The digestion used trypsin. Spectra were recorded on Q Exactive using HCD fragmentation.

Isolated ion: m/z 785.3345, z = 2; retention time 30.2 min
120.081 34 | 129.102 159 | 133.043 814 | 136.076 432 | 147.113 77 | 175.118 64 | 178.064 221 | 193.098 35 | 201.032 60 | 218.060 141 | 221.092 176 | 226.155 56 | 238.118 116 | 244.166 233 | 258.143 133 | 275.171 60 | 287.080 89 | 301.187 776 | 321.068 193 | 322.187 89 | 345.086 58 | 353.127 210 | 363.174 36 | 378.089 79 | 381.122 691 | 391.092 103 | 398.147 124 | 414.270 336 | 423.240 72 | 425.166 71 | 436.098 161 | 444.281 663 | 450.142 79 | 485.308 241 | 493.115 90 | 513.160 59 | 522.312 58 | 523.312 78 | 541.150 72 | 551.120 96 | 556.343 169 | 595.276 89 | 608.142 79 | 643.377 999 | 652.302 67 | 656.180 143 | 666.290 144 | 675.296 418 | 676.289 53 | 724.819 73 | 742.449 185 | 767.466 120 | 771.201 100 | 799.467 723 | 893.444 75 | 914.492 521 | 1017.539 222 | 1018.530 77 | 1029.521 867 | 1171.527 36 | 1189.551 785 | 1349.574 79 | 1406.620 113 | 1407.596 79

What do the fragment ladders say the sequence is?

The precursor, m/z 785.3345 with charge state 2+, has neutral mass 1568.654 Da.

The y series goes from the C-terminus, and its starting value is water plus a proton (19.018):
y1 147.113: +128.095 = K
y2 244.166: +97.053 = P
y3 301.187: +57.021 = G
y4 414.270: +113.083 = L/I
y5 485.308: +71.038 = A
y6 556.343: +71.035 = A
y7 643.377: +87.034 = S
y8 742.449: +99.072 = V
y9 799.467: +57.018 = G
y10 914.492: +115.025 = D
y11 1029.521: +115.029 = D
y12 1189.551: +160.030 = C(+57.02)
y13 1349.574: +160.023 = C(+57.02)
Intact peptide (MH+) less the final y ion: 220.09 = a gap that may be G + Y (this step gives no order)

Take a proton (1.007) as the start and read the b series from the N-terminus:
b2 221.092: +220.085 = a gap that may be G + Y (this step gives no order)
b3 381.122: +160.030 = C(+57.02)
b4 541.150: +160.028 = C(+57.02)
b5 656.180: +115.030 = D
b6 771.201: +115.021 = D

That gives [220.085 Da]C[Carbamidomethyl]C[Carbamidomethyl]DDGVSAALGPK; these steps do not settle the rest. L = Leu or Ile.

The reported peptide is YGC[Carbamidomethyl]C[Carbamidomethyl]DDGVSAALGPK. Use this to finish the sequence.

YG accounts for the 220.085 gap (calc. 220.085).
Peptide mass: 1568.660 Da (calculated).

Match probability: 99%
Assigned peaks:
y1 +K	147.11
y2 +P	244.17
y3 +G	301.19
y4 +L	414.27
y5 +A	485.31
y6 +A	556.34
y7 +S	643.38
y8 +V	742.45
y9 +G	799.47
y10 +D	914.49
y11 +D	1029.52
y12 +C[Carbamidomethyl]	1189.55
y12++	595.28
y13 +C[Carbamidomethyl]	1349.57
y13++	675.30
b2 +YG	221.09
b3 +C[Carbamidomethyl]	381.12
b4 +C[Carbamidomethyl]	541.15
b5 +D	656.18
b6 +D	771.20
y1-H2O	129.10
y2-H2O	226.16
y12-H2O	1171.53
y13-H2O++	666.29
a2	193.10
a3	353.13
a4	513.16
int. GC[Carbamidomethyl]	218.06
int. VSA	258.14
int. C[Carbamidomethyl]C[Carbamidomethyl]	321.07
int. GC[Carbamidomethyl]C[Carbamidomethyl]	378.09
int. C[Carbamidomethyl]DD	391.09
int. C[Carbamidomethyl]C[Carbamidomethyl]D	436.10
int. GC[Carbamidomethyl]C[Carbamidomethyl]D	493.12
int. C[Carbamidomethyl]C[Carbamidomethyl]DD	551.12
Imm-C(cam)	133.04
Imm-Y	136.08